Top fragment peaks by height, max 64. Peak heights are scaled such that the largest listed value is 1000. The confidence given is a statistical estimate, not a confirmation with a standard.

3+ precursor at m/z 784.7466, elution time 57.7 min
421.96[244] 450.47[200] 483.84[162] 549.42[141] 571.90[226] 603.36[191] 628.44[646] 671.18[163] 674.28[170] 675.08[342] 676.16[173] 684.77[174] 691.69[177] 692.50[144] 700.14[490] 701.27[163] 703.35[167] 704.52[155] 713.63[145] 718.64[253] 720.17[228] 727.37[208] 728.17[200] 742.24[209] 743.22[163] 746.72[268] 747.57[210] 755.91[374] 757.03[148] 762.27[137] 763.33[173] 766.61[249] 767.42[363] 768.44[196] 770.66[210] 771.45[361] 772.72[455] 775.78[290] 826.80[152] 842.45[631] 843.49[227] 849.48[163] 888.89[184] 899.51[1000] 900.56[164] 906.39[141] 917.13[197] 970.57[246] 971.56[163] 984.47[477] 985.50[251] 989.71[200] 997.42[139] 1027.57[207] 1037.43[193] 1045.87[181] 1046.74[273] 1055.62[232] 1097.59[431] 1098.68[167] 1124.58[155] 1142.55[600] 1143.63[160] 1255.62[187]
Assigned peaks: 421.96 -> y8^2, 450.47 -> y9^2, 549.42 -> b10^2, 571.90 -> y12^2, 603.36 -> y5, 628.44 -> y13^2, 674.28 -> y6, 727.37 -> b14^2 or y7-H2O, 755.91 -> b15^2, 842.45 -> y8, 843.49 -> y8 M+1, 899.51 -> y9, 900.56 -> y9 M+1, 970.57 -> y10, 971.56 -> y10 M+1, 984.47 -> b9, 985.50 -> b9 M+1, 989.71 -> b20^2, 1027.57 -> y11, 1055.62 -> y21^2, 1097.59 -> b10, 1098.68 -> b10 M+1, 1142.55 -> y12, 1143.63 -> y12 M+1, 1255.62 -> y13
Sequences that fit:
#1 IEVGKENTIIIDGAGPAADIEAR, probability 90%
PTMs: none; Calculated mass: 2351.2333 Da; Explained intensity: 48%; Backbone bonds with an ion: 11 of 22; Observed mass: 2351.218 Da

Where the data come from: Recorded for this sample: organism: groundwater microbial community; material: filtered groundwater biomass; setting: high-CO2 cold-water geyser groundwater; extract: SDS protein extract, in-gel tryptic digest. Protease for the digest: trypsin. Acquired on LTQ Orbitrap Elite with CID. MS2 resolution: low (0.5 m/z tolerance).